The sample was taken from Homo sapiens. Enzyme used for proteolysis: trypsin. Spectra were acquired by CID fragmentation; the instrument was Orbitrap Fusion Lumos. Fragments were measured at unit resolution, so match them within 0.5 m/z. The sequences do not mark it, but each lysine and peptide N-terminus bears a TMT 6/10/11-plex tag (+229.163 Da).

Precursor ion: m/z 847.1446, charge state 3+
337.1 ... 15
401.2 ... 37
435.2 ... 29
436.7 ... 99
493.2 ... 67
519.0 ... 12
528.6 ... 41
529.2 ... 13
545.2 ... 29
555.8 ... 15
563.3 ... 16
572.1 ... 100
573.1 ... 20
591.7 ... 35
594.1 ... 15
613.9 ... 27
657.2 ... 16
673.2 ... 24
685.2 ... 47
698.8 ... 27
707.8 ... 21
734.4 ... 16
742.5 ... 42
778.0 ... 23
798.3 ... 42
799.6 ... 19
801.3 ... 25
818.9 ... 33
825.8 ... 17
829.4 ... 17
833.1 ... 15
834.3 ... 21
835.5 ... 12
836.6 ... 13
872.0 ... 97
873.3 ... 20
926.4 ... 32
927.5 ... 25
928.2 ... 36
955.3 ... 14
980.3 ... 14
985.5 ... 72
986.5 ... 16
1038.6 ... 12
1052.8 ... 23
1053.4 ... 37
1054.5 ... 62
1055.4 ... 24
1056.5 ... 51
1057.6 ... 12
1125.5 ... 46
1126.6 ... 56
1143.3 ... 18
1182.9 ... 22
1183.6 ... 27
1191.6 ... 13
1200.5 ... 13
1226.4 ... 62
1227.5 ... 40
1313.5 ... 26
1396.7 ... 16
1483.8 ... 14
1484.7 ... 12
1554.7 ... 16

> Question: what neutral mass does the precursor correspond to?
2538.412 Da, calculated as (m/z − 1.00728) × 3.

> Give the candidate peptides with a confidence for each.
ESVQQAIASGITAQQIIHFLR
Assignment confidence: high, 99%
Other contenders: -

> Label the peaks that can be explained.
572.1 = y4 | 985.5 = b7 | 1226.4 = y10 | 1054.5 = y8 | 1126.6 = b19^2 | 1056.5 = b8 | 685.2 = y5 | 1125.5 = y9 | 742.5 = y13^2 | 798.3 = y6 | 1227.5 = y10 M+1 | 1053.4 = b18^2 | 928.2 = b16^2 | 591.7 = b10-18^2 | 926.4 = y7 | 545.2 = b3 | 435.2 = y3 | 613.9 = y10^2 | 1313.5 = b11 | 801.3 = b5 | 673.2 = b4 | 1055.4 = y8 M+1 | 778.0 = y14^2 | 1182.9 = b20^2 | 707.8 = b12^2 | 834.3 = y15^2 | 573.1 = y4 M+1 | 1143.3 = b9 | 1396.7 = y12 | 734.4 = b13-18^2 | 657.2 = b11^2 | 563.3 = y9^2 | 986.5 = b7 M+1 | 1554.7 = y14 | 1483.8 = y13 | 1200.5 = b10 | 1484.7 = y13 M+1 | 1038.6 = y19-18^2 or b8-18 | 1057.6 = b8 M+1 | 519.0 = y14^3

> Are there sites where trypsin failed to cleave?
No, none.

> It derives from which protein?
General transcription factor IIH subunit 4 (GTF2H4, Q92759), residues 349 to 369.